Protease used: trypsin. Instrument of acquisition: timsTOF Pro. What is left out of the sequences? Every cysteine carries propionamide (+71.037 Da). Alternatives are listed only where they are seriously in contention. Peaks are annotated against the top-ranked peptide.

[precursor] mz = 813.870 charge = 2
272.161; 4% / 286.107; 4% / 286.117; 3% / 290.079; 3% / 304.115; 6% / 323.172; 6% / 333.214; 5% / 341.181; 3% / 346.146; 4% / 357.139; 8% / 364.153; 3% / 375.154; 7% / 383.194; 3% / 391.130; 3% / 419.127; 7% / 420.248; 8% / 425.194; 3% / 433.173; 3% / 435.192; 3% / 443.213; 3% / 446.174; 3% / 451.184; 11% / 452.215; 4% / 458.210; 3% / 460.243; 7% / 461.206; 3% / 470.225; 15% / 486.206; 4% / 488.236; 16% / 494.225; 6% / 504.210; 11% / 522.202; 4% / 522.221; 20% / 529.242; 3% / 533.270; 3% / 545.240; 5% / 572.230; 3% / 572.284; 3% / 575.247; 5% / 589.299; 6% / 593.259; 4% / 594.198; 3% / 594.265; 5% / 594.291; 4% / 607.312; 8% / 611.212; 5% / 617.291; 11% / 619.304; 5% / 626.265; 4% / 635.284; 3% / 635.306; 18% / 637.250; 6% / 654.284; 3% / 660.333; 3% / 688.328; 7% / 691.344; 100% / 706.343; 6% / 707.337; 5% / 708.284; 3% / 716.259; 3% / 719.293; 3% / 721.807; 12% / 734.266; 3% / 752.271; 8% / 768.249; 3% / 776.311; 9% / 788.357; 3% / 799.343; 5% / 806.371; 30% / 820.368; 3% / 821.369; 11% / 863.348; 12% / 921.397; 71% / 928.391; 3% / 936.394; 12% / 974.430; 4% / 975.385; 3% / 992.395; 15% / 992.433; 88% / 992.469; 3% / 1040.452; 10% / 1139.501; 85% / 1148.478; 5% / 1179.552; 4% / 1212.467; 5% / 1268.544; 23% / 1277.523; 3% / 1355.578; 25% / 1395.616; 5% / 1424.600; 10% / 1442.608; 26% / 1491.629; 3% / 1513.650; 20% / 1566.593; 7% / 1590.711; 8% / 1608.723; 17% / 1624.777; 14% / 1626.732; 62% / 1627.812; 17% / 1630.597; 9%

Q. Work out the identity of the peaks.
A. [(333.214, "y3 +SVK"), (420.248, "y4 +S"), (594.291, "y5 +C"), (691.344, "y6 +P"), (806.371, "y7 +D"), (921.397, "y8 +D"), (461.206, "y8²⁺"), (992.433, "y9 +A"), (1139.501, "y10 +F"), (1268.544, "y11 +E"), (1355.578, "y12 +S"), (1442.608, "y13 +S"), (721.807, "y13²⁺"), (1513.650, "y14 +A"), (272.161, "b3 +IAS"), (488.236, "b5 +SE"), (635.306, "b6 +F"), (706.343, "b7 +A"), (821.369, "b8 +D"), (936.394, "b9 +D"), (788.357, "y7-H2O"), (974.430, "y9-H2O"), (626.265, "y11-NH3²⁺"), (1424.600, "y13-H2O"), (341.181, "b4-H2O"), (470.225, "b5-H2O"), (617.291, "b6-H2O"), (688.328, "b7-H2O"), (460.243, "a5"), (607.312, "a6"), (1626.732, "precursor"), (304.115, "int. SSE"), (364.153, "int. SEF"), (446.174, "int. PCSS"), (451.184, "int. SSEF"), (545.240, "int. PCSSV")]

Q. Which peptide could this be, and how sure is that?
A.
- IASSEFADDPCSSVK (99%)